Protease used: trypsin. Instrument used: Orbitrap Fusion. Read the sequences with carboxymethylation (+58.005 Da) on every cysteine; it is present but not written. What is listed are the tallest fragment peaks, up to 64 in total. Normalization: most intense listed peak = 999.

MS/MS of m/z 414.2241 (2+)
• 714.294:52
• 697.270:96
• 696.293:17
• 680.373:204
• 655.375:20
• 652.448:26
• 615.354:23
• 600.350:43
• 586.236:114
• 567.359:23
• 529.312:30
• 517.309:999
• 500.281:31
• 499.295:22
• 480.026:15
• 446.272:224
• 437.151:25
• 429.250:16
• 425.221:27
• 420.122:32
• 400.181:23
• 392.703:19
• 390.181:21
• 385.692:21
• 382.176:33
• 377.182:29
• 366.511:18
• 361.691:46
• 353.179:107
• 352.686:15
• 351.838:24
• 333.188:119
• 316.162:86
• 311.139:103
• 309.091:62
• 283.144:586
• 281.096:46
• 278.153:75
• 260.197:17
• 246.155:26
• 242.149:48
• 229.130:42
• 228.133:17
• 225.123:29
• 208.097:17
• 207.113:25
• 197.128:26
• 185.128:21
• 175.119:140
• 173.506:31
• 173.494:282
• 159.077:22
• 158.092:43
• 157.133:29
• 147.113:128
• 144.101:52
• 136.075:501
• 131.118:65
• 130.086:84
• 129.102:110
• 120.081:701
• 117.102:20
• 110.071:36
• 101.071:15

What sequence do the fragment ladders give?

The 2+ precursor at m/z 414.2241 corresponds to a neutral mass of 826.434 Da.

y series | from C-terminus | start H2O + H+ (19.018):
y1 175.119: +156.101 = R
y2 246.155: +71.036 = A
y3 333.188: +87.033 = S
y4 446.272: +113.084 = L/I
y5 517.309: +71.037 = A
y6 680.373: +163.064 = Y
Difference between MH+ and the last y ion: 147.07 = F

b-ion series, N-terminus onward, starting at 1.007 (a proton):
b2 311.139: +310.132 = a gap that may be F + Y (this step gives no order)
b3 382.176: +71.037 = A

Matched to FYALSAR, 826.434 Da calc. The ladders do not distinguish L from I.

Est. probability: 0.98
Peaks accounted for: imm(F) = 120.081, imm(Y) = 136.075, AL-CO internal = 157.133, y1-NH3 = 158.092, SA internal = 159.077, y1 = 175.119, AL internal = 185.128, y2-NH3 = 229.130, y2 = 246.155, a2 = 283.144, b2 = 311.139, y3-NH3 = 316.162, y3 = 333.188, b3 = 382.176, y4-NH3 = 429.250, y4 = 446.272, y5-H2O = 499.295, y5-NH3 = 500.281, y5 = 517.309, y6 = 680.373